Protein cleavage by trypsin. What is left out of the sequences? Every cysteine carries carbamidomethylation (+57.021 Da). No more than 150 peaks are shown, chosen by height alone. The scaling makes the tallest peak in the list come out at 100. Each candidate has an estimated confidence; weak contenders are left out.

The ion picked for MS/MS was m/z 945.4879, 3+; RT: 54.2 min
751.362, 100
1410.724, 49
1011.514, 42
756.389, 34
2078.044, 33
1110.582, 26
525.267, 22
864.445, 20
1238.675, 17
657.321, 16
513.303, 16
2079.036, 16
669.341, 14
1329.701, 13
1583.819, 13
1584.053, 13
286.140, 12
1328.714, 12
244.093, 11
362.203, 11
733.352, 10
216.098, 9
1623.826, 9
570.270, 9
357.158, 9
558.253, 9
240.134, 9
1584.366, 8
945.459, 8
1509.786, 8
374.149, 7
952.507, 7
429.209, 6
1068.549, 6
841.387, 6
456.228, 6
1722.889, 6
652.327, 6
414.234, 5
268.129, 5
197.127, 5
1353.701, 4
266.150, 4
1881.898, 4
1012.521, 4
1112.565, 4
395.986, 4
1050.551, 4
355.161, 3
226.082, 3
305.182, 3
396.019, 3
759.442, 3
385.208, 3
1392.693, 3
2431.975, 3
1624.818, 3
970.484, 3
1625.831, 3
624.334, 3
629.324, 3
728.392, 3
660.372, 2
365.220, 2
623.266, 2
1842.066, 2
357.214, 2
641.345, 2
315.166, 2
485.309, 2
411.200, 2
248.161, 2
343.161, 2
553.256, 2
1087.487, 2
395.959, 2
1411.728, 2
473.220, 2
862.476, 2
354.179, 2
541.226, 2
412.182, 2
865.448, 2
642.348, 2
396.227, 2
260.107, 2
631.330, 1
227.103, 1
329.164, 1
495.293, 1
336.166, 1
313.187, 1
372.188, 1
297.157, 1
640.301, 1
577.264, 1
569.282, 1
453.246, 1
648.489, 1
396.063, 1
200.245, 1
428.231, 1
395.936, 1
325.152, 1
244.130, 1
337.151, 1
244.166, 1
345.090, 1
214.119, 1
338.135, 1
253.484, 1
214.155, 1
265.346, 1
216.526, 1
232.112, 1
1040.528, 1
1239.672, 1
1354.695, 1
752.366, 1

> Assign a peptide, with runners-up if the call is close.
NEKGEVVPVCVNVGDKVFLPEYGGTK
Est. probability: 0.99
Not ruled out: none in contention

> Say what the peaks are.
y2 (248.161); y3 (305.182); y4 (362.203); y5 (525.267); y7 (751.362); y8 (864.445); y9 (1011.514); y10 (1110.582); y11 (1238.675); y12 (1353.701); y13 (1410.724); y14 (1509.786); y15 (1623.826); b2 (244.093); b3 (372.188); b4 (429.209); b5 (558.253); b6 (657.321); b6++ (329.164); b7 (756.389); b9 (952.507); y7-H2O (733.352); b2-H2O (226.082); b3-H2O (354.179); b3-NH3 (355.161); b4-H2O (411.200); b4-NH3 (412.182); b5-NH3 (541.226); a2 (216.098); a6 (629.324); a7 (728.392); internal VP (197.127); internal VN (214.119); internal PE (227.103); internal VC-CO (232.112); internal DK (244.130); internal VC (260.107); internal GEV-H2O (268.129); internal GEV (286.140); internal EKG-H2O (297.157); internal VNV (313.187); internal EKG (315.166); internal PVC (357.158); internal CVN (374.149); internal GEVV (385.208); internal KGEV (414.234); internal VPVC (456.228); internal VCVN (473.220); internal PVCVN (570.270); internal PVCVNV (669.341); y7 isotope (752.366); y8 isotope (865.448); y9 isotope (1012.521); y11 isotope (1239.672); y12 isotope (1354.695); y13 isotope (1411.728); y15 isotope (1624.818); y15 2nd isotope (1625.831)

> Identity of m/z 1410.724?
The signal at m/z 1410.724 corresponds to y13, namely the last 13 residues (GDKVFLPEYGGTK), charge 1+.

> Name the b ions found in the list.
b2, b3, b4, b5, b6, b7 and b9.

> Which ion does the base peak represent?
What appears at m/z 751.362 is y7, namely the last 7 residues (PEYGGTK), charge 1+.

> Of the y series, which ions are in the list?
y2, y3, y4, y5, y7, y8, y9, y10, y11, y12, y13, y14 and y15.